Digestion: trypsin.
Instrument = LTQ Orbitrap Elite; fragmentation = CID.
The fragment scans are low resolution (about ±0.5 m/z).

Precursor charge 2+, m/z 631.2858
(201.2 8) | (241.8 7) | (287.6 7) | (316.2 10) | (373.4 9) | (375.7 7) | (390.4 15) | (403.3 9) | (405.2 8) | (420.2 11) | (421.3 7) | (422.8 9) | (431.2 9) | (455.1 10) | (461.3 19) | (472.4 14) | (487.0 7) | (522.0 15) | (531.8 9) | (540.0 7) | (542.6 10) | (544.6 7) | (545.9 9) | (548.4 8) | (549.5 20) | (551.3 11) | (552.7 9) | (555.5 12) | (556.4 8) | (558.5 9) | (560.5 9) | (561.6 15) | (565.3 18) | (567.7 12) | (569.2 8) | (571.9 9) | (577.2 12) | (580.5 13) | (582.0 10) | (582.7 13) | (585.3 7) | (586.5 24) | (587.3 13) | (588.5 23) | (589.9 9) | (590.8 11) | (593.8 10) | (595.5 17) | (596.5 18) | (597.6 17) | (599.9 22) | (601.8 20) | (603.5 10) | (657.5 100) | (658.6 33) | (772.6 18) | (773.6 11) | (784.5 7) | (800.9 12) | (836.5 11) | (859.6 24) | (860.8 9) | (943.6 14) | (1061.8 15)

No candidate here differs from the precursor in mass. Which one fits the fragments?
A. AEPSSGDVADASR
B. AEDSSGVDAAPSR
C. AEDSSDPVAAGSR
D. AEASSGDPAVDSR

Pick C, AEDSSDPVAAGSR. Matched ions (b and y): 4 for A, 7 for B, 13 for C and 3 for D.

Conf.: 99%
Fragment ions: 390.4 y4, 461.3 y5, 560.5 y6, 657.5 y7, 772.6 y8, 859.6 y9, 1061.8 y11, 201.2 b2, 316.2 b3, 403.3 b4, 943.6 b10, 373.4 y4-NH3, 472.4 b5-H2O, 784.5 b8-NH3, 658.6 y7 iso1, 773.6 y8 iso1